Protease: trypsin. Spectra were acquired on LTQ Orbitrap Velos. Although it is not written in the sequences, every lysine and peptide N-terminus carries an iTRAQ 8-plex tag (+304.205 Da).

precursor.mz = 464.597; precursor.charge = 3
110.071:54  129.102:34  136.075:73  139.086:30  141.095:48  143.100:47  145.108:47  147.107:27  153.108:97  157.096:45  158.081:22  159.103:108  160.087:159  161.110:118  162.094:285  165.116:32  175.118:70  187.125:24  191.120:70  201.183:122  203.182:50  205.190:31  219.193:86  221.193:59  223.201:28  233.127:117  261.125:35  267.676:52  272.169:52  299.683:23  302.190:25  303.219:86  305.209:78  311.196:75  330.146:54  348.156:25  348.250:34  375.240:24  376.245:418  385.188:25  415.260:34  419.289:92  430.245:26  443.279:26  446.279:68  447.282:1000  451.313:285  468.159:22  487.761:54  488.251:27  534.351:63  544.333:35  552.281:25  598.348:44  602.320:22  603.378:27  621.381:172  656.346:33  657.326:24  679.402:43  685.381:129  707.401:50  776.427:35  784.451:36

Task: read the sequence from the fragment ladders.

At charge 3+, a precursor m/z of 464.597 gives a neutral mass of 1390.769 Da.

From a start of water plus a proton (19.018), the y ions read from the C-terminal end:
y1 451.313: +432.295 = K(+304.21)
y2 598.348: +147.035 = M(+15.99)
y3 685.381: +87.033 = S
Going from the last y ion to the whole peptide (MH+): 706.40 = a gap, left open

Beginning at a proton (1.007), read the b ions from the N-terminus:
b1 376.245: +375.238 = A with the terminal +304.21
b2 447.282: +71.037 = A
b3 544.333: +97.051 = P
b4 707.401: +163.068 = Y
MH+ - H2O - last b ion: 666.36 = a gap, left open

The assignment is AAPYSM[Oxidation]K, and calculation gives its mass as 1390.774 Da.

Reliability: confident, 99%
Matched peaks: imm. Y (136.075); y_2-CH4SO++ (267.676); y_2++ (299.683); intact tag (305.209); a_1 (348.250); b_1 (376.245); a_2 (419.289); b_2 (447.282); y_1 (451.313); y_2-CH4SO (534.351); b_3 (544.333); y_2 (598.348); y_3-CH4SO (621.381); a_4 (679.402); y_3 (685.381); b_4 (707.401); b_5-H2O (776.427)